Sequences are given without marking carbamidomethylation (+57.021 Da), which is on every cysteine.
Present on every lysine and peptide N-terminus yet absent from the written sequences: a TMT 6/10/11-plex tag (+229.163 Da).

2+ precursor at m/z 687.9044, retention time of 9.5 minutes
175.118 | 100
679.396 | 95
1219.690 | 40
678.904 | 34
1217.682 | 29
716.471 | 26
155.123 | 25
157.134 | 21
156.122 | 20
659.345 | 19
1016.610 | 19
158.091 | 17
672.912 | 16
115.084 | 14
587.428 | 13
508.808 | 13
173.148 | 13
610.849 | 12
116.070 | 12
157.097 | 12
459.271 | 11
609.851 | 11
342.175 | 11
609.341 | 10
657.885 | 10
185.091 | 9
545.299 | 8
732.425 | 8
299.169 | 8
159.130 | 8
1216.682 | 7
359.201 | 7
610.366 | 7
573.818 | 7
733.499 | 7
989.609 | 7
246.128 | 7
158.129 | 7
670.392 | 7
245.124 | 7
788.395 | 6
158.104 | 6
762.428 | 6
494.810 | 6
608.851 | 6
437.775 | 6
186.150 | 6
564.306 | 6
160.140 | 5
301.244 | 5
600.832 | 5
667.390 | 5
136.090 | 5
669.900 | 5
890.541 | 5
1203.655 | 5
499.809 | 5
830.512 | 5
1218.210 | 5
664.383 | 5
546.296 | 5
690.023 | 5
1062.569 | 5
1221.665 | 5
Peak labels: 175.118 is y(1) +R, 359.201 is y(3) +PS, 545.299 is y(5) +SV, 659.345 is y(6) +N, 788.395 is y(7) +E, 587.428 is b(1) +K, 716.471 is b(2) +E, 830.512 is b(3) +N, 459.271 is b(4)(2+) +S, 1016.610 is b(5) +V, 508.808 is b(5)(2+), 158.091 is y(1)-NH3, 245.124 is y(2)-NH3, 342.175 is y(3)-NH3, 499.809 is b(5)-H2O(2+), 678.904 is prec-H2O(2+), 679.396 is prec-NH3(2+), 157.097 is internal PS-CO, 185.091 is internal PS
Best match: KENSVPSR, probability 98%
Chemical formula: C53[13C]8H105N15[15N]2O18; Calculated monoisotopic mass: 1373.8033 Da; Bonds covered: 6 of 7; Residues the ladder does not order: P6-S7

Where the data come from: The study profiles the proteins of extracellular vesicles isolated from the culture medium of the microalga Haematococcus pluvialis at three growth stages (green vegetative motile, green nonmotile, red nonmotile cyst), grown under high light and sodium acetate stress. Two biological replicates per stage were TMT-labelled, pooled, and fractionated by HPLC before LC-MS/MS. Sample conditions: organism: Haematococcus pluvialis; material: extracellular vesicles from culture medium; treatment: high light (350 µmol/m2/s) and sodium acetate (45 mM) stress; extract: exosome protein extraction kit, tryptic peptides; method: TMT labelling, HPLC fractionation, LC-MS/MS. Digested with trypsin.